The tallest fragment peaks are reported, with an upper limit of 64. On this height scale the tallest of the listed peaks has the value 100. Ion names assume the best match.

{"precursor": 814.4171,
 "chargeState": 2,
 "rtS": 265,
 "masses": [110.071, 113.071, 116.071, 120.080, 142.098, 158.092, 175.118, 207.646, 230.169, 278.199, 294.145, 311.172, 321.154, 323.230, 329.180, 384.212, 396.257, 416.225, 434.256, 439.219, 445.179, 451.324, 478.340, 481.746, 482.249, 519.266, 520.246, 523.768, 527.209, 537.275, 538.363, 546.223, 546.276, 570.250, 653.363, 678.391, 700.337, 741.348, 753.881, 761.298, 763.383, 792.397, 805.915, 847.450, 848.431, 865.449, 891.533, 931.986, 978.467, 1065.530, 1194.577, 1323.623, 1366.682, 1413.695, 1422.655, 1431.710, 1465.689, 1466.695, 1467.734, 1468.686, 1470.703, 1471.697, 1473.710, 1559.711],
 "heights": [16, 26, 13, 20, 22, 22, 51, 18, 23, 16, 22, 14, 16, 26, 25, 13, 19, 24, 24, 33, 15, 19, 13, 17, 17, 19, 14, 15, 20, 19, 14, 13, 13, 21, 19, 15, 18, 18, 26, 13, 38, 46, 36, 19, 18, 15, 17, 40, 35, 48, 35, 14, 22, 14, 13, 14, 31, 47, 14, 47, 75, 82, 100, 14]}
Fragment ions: 175.118 = y1+ +R, 537.275 = y4+ +QSF, 865.449 = y7+ +NTL, 1065.530 = y9+ +AE, 1194.577 = y10+ +E, 434.256 = b1+ +[TMTpro]-E, 763.383 = b4+ +EAE, 978.467 = b6+ +NT, 158.092 = y1-NH3+, 519.266 = y4-H2O+, 520.246 = y4-NH3+, 848.431 = y7-NH3+, 311.172 = NTL-H2O internal, 329.180 = NTL internal, 120.080 = immonium F
Proposed peptides:
1. [TMTpro]-EEAENTLQSFR | firm
PTMs: a TMTpro tag on the N-terminus
Error: +1.4 ppm
Cleavages seen: 6 of 10
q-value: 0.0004
Protein: Vimentin (VIM, P08670)
Position in protein: 197-207
Species: Homo sapiens

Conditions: Taxon: Homo sapiens. Sample details: run type: fraction series; material: spinal cord tissue; extract: high-pH reversed-phase peptide fraction; fraction: 60. The enzyme used for digestion was trypsin. Setup: Orbitrap Astral, HCD.